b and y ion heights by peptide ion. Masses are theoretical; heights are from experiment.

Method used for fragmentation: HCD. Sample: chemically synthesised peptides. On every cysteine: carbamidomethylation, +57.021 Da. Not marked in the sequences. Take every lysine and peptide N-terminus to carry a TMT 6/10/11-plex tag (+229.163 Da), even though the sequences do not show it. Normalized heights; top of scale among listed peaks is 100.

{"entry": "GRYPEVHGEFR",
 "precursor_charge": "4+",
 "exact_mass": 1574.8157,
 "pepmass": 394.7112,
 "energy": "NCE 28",
 "mz_array": [175.1190, 222.1500, 303.6817, 322.1874, 323.1588, 324.1629, 352.2081, 356.8644, 372.6930, 375.8716, 416.7294, 418.8858, 451.2299, 466.2636, 467.9086, 485.7407, 508.2514, 534.7930, 563.3038, 567.2723, 627.8251, 645.3104, 832.4515],
 "intensity_array": [4, 6, 4, 23, 23, 3, 1, 22, 18, 5, 100, 8, 7, 64, 1, 9, 56, 5, 2, 1, 1, 5, 1],
 "ion": ["y1", "b2(2+)", "b3(2+)", "y2", "y5(2+)", "y8(3+)", "b4(2+)", "b7(3+)", "y6(2+)", "b8(3+)", "b5(2+)", "b9(3+)", "y3", "b6(2+)", "b10(3+)", "y8(2+)", "y4", "b7(2+)", "b8(2+)", "y9(2+)", "b9(2+)", "y5", "b5"]}

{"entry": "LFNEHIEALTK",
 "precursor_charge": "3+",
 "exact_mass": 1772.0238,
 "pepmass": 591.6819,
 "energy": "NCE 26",
 "mz_array": [376.2757, 435.7372, 477.3234, 492.2792, 520.8187, 556.8005, 585.3400, 590.4075, 592.3191, 604.3656, 648.8611, 661.4446, 699.3849, 733.4082, 790.4872, 870.4671, 903.5712],
 "intensity_array": [15, 100, 46, 44, 5, 72, 3, 28, 97, 3, 23, 36, 5, 26, 64, 18, 15],
 "ion": ["y1", "b5(2+)", "y2", "b6(2+)", "y7(2+)", "b7(2+)", "y8(2+)", "y3", "b8(2+)", "b3", "b9(2+)", "y4", "b10(2+)", "b4", "y5", "b5", "y6"]}

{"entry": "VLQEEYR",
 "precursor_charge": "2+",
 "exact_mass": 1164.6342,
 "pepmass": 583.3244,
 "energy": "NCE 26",
 "mz_array": [175.1190, 329.2386, 338.1823, 442.3227, 467.2249, 570.3813, 596.2675, 699.4238, 724.3260, 828.4664, 837.4101, 991.5298],
 "intensity_array": [19, 17, 100, 9, 17, 10, 2, 25, 5, 95, 20, 15],
 "ion": ["y1", "b1", "y2", "b2", "y3", "b3", "y4", "b4", "y5", "b5", "y6", "b6"]}

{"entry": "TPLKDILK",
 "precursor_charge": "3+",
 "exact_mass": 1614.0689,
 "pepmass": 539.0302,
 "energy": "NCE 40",
 "mz_array": [331.2179, 376.2757, 449.8099, 489.3598, 507.3234, 537.8680, 541.3547, 563.8654, 594.4100, 602.4438, 620.4075, 642.9364, 717.4708, 1013.6395, 1074.7288, 1126.7236, 1239.8077],
 "intensity_array": [57, 43, 5, 31, 60, 9, 7, 14, 8, 42, 9, 100, 24, 6, 2, 12, 1],
 "ion": ["b1", "y1", "b4(2+)", "y2", "b5(2+)", "y5(2+)", "b3", "b6(2+)", "y6(2+)", "y3", "b7(2+)", "y7(2+)", "y4", "b5", "y5", "b6", "b7"]}

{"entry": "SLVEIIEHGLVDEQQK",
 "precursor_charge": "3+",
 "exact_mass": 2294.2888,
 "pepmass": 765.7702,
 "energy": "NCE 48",
 "mz_array": [317.2022, 376.2757, 430.2863, 504.3343, 529.3547, 575.8371, 604.3478, 632.3929, 658.3973, 761.4355, 771.4814, 876.4624, 884.5654, 975.5308, 1013.6080, 1145.6364],
 "intensity_array": [15, 16, 30, 10, 33, 5, 6, 5, 100, 6, 44, 7, 13, 3, 13, 3],
 "ion": ["b1", "y1", "b2", "y2", "b3", "b8(2+)", "b9(2+)", "y3", "b4", "y4", "b5", "y5", "b6", "y6", "b7", "y8"]}

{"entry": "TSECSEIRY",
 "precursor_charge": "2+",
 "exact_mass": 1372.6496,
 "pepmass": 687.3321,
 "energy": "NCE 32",
 "mz_array": [182.0812, 331.2179, 338.1823, 418.2499, 451.2664, 547.2925, 580.3090, 596.7951, 667.3409, 707.3232, 794.3552, 827.3716, 923.3978, 956.4142, 1036.4818, 1043.4463],
 "intensity_array": [3, 14, 5, 6, 63, 20, 2, 38, 4, 18, 21, 17, 100, 6, 17, 22],
 "ion": ["y1", "b1", "y2", "b2", "y3", "b3", "y4", "b8(2+)", "y5", "b4", "b5", "y6", "b6", "y7", "b7", "y8"]}

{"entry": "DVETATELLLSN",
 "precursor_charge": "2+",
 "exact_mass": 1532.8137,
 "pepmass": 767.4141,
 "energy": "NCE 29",
 "mz_array": [133.0608, 220.0928, 333.1768, 573.3082, 745.3929, 846.4406, 975.4832, 1088.5673, 1201.6514, 1314.7355],
 "intensity_array": [12, 29, 17, 6, 14, 13, 100, 81, 39, 6],
 "ion": ["y1", "y2", "y3", "b3", "b5", "b6", "b7", "b8", "b9", "b10"]}

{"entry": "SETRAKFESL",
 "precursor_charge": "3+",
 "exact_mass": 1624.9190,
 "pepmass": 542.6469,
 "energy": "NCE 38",
 "mz_array": [132.1019, 219.1339, 317.2022, 352.2004, 387.7190, 446.2448, 540.3242, 547.2925, 590.8480, 655.3693, 703.3936, 704.4034, 774.4307, 852.5028, 923.5400],
 "intensity_array": [16, 25, 13, 16, 2, 80, 6, 9, 100, 7, 2, 3, 4, 4, 8],
 "ion": ["y1", "y2", "b1", "b4(2+)", "b5(2+)", "b2", "y7(2+)", "b3", "y8(2+)", "y9(2+)", "b4", "b8(2+)", "b5", "y5", "y6"]}